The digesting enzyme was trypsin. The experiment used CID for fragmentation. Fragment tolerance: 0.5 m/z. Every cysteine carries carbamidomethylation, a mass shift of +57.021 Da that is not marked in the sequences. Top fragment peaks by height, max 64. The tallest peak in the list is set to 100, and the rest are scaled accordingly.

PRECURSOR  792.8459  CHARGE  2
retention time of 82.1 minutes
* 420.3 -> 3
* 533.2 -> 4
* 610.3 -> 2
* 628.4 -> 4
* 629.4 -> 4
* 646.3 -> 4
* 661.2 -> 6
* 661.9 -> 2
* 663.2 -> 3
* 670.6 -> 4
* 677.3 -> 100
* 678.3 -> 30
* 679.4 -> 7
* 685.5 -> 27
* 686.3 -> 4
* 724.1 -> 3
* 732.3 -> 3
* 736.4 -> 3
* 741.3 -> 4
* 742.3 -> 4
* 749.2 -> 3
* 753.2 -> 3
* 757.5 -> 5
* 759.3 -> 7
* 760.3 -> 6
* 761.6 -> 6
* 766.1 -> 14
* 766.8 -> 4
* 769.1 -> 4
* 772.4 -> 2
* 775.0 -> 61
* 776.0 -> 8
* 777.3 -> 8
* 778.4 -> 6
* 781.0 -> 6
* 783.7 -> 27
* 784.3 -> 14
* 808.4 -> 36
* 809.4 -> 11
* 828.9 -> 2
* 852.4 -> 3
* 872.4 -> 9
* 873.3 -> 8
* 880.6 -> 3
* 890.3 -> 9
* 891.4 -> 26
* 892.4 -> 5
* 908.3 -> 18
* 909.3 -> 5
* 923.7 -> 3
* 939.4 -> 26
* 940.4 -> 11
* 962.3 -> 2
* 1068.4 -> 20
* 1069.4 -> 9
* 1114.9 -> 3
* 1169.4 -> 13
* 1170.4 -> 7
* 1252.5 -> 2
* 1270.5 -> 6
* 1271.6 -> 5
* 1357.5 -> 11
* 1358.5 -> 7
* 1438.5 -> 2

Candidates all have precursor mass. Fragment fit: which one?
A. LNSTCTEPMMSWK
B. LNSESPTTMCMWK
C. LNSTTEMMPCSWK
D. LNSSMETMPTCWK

Option C, LNSTTEMMPCSWK. Matched b and y ions stand at 10 for A, 7 for B, 15 for C and 9 for D.

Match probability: 99%
Peak labels: 420.3 = y3, 628.4 = b6-H2O, 646.3 = b6, 677.3 = y5, 678.3 = y5 iso1, 736.4 = y12^2, 759.3 = b7-H2O, 777.3 = b7, 783.7 = p-H2O^2, 808.4 = y6, 809.4 = y6 iso1, 890.3 = b8-H2O, 891.4 = b8-NH3, 892.4 = b8-NH3 iso1, 908.3 = b8, 909.3 = b8 iso1, 939.4 = y7, 940.4 = y7 iso1, 1068.4 = y8, 1069.4 = y8 iso1, 1169.4 = y9, 1170.4 = y9 iso1, 1270.5 = y10, 1271.6 = y10 iso1, 1357.5 = y11, 1358.5 = y11 iso1, 1438.5 = b12